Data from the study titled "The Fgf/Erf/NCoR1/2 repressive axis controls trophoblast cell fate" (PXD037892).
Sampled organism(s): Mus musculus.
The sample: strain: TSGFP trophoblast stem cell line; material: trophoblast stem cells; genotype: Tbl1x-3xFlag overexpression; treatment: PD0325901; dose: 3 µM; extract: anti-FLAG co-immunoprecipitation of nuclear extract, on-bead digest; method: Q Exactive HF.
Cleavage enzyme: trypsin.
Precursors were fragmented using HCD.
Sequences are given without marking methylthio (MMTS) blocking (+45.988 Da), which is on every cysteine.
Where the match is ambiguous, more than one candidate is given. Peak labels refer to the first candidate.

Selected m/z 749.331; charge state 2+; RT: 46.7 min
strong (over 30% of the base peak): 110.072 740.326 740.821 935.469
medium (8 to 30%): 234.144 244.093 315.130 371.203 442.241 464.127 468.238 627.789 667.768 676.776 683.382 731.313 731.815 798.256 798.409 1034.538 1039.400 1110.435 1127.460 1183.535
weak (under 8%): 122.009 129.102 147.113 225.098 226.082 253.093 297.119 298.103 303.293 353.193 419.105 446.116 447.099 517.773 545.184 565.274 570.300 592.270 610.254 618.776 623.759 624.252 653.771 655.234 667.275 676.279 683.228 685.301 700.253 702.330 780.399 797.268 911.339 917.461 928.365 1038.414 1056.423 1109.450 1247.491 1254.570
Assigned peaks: {"147.113": "y1 +K", "234.144": "y2 +S", "371.203": "y3 +H", "442.241": "y4 +A", "570.300": "y5 +Q", "683.382": "y6 +L", "798.409": "y7 +D", "935.469": "y8 +H", "468.238": "y8++", "1034.538": "y9 +V", "517.773": "y9++", "1183.535": "y10 +C", "592.270": "y10++", "1254.570": "y11 +A", "627.789": "y11++", "685.301": "y12++ +D", "244.093": "b2 +QD", "315.130": "b3 +A", "464.127": "b4 +C", "700.253": "b6 +VH", "928.365": "b8 +DL", "1056.423": "b9 +Q", "1127.460": "b10 +A", "676.279": "b12++ +HS", "129.102": "y1-H2O", "353.193": "y3-H2O", "780.399": "y7-H2O", "917.461": "y8-H2O", "226.082": "b2-H2O", "297.119": "b3-H2O", "298.103": "b3-NH3", "446.116": "b4-H2O", "447.099": "b4-NH3", "545.184": "b5-H2O", "683.228": "b6-NH3", "797.268": "b7-H2O", "798.256": "b7-NH3", "911.339": "b8-NH3", "1038.414": "b9-H2O", "1039.400": "b9-NH3", "1109.450": "b10-H2O", "1110.435": "b10-NH3", "1247.491": "b11-NH3", "623.759": "b11-H2O++", "624.252": "b11-NH3++", "667.275": "b12-H2O++", "667.768": "b12-NH3++", "740.326": "prec-H2O++", "740.821": "prec-NH3++", "225.098": "internal-HS", "253.093": "internal-HD", "110.072": "imm. H", "676.776": "b12++ isotope"}
Top candidate: QDACVHDLQAHSK - 0.99
Theoretical neutral mass: 1496.6500 Da
Share of listed intensity explained: 90%
Bond coverage: 12 of 12
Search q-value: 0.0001
From protein: F-box-like/WD repeat-containing protein TBL1X (Tbl1x, Q9QXE7)
Protein positions: 393-405
Precursor neutral mass: 1496.647 Da
Order taken from the database: none